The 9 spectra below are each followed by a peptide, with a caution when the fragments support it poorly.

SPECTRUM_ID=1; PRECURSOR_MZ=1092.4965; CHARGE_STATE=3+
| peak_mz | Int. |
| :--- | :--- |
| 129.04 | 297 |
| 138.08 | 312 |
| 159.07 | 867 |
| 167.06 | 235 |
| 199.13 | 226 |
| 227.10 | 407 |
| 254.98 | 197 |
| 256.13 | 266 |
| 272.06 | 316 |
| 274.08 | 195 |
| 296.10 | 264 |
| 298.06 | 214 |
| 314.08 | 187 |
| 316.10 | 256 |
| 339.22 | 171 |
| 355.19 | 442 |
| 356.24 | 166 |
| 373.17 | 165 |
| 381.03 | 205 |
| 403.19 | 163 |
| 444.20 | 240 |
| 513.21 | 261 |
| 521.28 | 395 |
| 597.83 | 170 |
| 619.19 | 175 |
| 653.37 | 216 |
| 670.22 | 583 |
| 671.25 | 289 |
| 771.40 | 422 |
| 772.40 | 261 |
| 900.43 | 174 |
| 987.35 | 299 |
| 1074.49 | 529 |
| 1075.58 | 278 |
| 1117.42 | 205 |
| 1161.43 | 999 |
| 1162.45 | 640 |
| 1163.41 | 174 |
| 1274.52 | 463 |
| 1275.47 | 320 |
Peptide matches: no confident match

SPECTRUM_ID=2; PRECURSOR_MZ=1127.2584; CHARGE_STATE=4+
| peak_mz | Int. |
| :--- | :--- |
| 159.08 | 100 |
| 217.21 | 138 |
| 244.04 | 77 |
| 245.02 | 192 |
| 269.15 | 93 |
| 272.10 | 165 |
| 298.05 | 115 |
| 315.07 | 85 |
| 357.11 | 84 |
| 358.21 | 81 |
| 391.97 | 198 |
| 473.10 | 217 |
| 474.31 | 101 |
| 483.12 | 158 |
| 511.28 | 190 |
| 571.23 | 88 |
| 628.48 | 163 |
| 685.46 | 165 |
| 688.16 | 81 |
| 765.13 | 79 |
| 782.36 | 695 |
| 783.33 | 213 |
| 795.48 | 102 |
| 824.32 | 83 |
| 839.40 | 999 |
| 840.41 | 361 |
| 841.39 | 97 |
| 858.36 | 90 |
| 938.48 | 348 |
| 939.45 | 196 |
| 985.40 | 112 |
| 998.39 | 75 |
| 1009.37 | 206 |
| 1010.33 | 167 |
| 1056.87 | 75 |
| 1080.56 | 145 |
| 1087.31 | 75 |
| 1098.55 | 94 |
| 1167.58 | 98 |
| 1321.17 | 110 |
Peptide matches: unknown

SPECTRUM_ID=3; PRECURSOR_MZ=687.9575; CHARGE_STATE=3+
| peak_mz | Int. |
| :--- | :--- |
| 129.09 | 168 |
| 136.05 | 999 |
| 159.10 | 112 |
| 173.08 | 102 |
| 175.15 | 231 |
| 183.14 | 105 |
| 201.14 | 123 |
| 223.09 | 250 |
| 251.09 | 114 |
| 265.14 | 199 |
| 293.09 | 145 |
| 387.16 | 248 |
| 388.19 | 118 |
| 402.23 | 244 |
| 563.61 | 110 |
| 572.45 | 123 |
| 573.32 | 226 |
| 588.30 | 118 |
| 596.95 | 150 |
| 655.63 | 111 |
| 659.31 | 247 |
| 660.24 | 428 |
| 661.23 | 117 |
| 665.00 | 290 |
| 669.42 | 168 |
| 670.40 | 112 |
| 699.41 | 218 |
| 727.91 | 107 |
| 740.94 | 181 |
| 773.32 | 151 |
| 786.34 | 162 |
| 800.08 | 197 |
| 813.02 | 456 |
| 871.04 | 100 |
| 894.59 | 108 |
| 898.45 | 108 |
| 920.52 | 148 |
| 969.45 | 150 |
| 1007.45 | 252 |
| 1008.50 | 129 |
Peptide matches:
1. ASYSGTS[+79.9663]PSHSFISGEPDR (0.80)
2. ASYSGTSPS[+79.9663]HSFISGEPDR (0.10)
Too few site-determining ions to place the modification firmly.
Identified fragments for the leading candidate: 136.05 (Y immonium) | 159.10 (b2) | 175.15 (y1) | 387.16 (y3) | 573.32 (y5) | 660.24 (y6) | 661.23 (y6 13C) | 665.00 (y12++) | 699.41 (y13-H3PO4++) | 773.32 (y7) | 871.04 (y16++) | 920.52 (y8) | 1007.45 (y9) | 1008.50 (y9 13C)

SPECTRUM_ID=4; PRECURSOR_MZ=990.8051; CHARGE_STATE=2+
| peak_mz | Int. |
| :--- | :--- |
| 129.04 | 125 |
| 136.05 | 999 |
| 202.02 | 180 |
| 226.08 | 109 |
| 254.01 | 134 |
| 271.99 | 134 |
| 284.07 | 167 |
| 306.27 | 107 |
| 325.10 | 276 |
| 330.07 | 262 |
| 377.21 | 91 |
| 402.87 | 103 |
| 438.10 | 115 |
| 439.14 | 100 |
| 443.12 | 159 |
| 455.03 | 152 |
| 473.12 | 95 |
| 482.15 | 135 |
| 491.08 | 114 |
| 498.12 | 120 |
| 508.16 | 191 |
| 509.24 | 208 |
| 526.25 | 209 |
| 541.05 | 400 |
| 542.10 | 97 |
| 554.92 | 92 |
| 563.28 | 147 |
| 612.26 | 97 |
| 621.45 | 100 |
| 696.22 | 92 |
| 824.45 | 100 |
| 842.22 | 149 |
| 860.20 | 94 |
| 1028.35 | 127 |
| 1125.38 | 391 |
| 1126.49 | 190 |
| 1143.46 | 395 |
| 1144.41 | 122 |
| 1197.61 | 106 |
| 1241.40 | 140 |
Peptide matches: unknown

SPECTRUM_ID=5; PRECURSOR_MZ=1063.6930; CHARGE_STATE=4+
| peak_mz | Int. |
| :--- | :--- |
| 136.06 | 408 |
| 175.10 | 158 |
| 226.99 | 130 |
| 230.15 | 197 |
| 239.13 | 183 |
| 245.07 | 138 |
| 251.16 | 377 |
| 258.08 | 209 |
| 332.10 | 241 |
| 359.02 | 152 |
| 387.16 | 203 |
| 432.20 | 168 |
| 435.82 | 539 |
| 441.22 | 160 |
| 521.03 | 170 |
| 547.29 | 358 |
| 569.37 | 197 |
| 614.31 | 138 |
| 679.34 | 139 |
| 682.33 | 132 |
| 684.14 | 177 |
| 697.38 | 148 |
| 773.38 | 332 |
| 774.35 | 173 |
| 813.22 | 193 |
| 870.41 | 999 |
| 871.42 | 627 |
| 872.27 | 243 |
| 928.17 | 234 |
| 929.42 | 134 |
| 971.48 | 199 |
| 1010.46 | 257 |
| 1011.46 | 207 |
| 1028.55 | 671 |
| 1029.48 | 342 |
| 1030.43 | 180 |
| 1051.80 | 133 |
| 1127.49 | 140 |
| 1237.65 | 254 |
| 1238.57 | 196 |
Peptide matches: no confident match

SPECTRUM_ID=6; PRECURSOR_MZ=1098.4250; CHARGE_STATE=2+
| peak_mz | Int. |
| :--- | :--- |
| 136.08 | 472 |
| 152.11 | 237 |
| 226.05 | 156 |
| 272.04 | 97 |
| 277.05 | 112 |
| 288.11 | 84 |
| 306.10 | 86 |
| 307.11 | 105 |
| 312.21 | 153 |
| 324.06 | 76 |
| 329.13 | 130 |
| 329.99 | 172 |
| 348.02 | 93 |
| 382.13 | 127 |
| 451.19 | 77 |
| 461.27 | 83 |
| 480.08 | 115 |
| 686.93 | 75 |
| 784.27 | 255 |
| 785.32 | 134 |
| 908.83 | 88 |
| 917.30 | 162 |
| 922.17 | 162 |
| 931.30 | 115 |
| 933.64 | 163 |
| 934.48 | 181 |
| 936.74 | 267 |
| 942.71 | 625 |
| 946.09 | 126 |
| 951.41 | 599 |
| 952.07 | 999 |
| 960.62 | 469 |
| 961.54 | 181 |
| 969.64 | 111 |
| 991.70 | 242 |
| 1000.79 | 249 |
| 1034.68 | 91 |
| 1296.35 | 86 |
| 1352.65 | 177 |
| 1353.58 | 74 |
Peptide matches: no reliable match

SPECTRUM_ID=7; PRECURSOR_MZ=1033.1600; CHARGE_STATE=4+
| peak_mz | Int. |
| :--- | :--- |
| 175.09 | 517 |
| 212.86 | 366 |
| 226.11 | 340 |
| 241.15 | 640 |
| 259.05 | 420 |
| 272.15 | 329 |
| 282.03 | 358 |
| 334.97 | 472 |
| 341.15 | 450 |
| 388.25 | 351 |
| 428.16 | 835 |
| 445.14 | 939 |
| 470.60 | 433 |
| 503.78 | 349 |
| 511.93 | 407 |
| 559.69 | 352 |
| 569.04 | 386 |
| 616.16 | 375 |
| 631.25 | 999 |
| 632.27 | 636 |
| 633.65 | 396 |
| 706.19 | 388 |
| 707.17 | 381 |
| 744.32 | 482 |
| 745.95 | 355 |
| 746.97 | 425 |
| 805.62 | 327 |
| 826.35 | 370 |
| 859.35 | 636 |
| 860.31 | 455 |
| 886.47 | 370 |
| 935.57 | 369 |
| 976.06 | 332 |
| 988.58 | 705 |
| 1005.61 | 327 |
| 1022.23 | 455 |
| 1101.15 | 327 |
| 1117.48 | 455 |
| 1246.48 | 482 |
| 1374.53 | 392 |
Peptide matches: no peptide assigned

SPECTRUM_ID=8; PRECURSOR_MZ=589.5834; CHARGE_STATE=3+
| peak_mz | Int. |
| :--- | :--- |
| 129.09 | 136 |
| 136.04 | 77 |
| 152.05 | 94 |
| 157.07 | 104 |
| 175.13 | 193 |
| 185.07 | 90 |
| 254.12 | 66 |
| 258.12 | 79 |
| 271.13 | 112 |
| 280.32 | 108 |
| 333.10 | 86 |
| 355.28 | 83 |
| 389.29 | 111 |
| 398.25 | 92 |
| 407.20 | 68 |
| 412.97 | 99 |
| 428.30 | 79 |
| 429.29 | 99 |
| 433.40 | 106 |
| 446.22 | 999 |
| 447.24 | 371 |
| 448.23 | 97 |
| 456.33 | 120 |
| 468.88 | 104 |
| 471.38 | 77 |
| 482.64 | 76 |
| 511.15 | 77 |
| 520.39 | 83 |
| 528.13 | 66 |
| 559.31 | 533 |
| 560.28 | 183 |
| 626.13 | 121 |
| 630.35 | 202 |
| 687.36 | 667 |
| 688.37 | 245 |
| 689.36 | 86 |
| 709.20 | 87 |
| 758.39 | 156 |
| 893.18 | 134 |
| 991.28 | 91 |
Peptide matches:
1. KES[+79.9663]SNT[+79.9663]DSAGALGTLR (0.45)
2. KESS[+79.9663]NT[+79.9663]DSAGALGTLR (0.25)
3. KES[+79.9663]SNTDS[+79.9663]AGALGTLR (0.10)
4. KES[+79.9663]S[+79.9663]NTDSAGALGTLR (0.10)
Too few site-determining ions to place the modification firmly.
Identified fragments for the leading candidate: 157.07 (y1-H2O) | 175.13 (y1) | 258.12 (b2) | 271.13 (y2-NH3) | 280.32 (y5++) | 355.28 (b6-H3PO4++) | 389.29 (y3) | 407.20 (b3-H2O) | 428.30 (y4-H2O) | 429.29 (y4-NH3) | 446.22 (y4) | 447.24 (y4 13C) | 456.33 (b8-H3PO4++) | 520.39 (b10-H3PO4++) | 528.13 (b5-H3PO4) | 559.31 (y5) | 560.28 (y5 13C) | 626.13 (b5) | 630.35 (y6) | 687.36 (y7) | 688.37 (y7 13C) | 709.20 (b6-H3PO4) | 758.39 (y8) | 991.28 (b8-H2O)

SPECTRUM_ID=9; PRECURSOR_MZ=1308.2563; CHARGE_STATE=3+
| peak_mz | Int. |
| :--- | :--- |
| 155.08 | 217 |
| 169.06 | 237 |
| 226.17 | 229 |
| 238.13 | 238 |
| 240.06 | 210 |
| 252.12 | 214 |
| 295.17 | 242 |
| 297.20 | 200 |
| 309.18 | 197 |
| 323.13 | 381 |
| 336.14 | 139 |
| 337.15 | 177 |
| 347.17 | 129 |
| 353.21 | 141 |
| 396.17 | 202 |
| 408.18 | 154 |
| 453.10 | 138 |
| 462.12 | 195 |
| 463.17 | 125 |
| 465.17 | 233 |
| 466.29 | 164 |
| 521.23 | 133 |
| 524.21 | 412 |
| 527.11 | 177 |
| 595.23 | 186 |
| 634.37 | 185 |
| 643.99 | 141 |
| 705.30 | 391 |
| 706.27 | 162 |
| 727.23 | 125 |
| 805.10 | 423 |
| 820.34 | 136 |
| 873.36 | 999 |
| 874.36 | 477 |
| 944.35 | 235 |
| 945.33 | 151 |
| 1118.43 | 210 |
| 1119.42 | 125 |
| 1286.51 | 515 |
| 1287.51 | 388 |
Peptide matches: no confident match

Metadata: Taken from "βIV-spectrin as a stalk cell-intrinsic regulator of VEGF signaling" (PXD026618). organism=Mus musculus. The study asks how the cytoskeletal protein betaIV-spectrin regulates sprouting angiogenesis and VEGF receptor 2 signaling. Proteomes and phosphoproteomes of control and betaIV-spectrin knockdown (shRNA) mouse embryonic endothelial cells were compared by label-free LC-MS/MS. Measured on Orbitrap Fusion Lumos. Fragment masses are of low resolution, good to about 0.5 m/z.